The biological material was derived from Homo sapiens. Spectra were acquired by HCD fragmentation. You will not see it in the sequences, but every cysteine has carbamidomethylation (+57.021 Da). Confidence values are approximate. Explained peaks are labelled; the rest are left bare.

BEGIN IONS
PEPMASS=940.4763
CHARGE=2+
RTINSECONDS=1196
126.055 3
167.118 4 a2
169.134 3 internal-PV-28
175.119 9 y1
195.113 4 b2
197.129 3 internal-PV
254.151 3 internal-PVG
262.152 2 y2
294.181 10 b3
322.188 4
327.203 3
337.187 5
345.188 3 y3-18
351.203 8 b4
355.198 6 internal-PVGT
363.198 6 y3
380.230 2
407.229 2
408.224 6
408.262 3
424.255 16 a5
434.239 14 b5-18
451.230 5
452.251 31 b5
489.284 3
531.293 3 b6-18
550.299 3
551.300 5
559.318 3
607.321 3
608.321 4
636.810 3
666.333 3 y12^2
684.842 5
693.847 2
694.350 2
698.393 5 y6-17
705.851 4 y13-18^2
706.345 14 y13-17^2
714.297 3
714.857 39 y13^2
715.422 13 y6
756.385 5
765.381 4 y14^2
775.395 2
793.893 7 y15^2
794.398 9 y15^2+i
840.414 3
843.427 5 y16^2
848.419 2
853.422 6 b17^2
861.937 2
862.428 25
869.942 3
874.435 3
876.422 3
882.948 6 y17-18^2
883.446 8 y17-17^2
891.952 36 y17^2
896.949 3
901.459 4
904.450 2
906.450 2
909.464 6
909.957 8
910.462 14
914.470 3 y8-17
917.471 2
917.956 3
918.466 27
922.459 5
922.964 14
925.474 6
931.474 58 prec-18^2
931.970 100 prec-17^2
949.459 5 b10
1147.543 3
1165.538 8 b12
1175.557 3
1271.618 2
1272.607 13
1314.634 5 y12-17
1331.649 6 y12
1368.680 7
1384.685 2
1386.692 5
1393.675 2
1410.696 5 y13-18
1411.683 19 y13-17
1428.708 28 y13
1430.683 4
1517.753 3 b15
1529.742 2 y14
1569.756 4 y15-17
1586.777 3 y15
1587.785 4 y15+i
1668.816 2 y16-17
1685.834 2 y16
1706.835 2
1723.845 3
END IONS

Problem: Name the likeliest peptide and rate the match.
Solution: PPVGTPPSSESEPVRTSR - 99%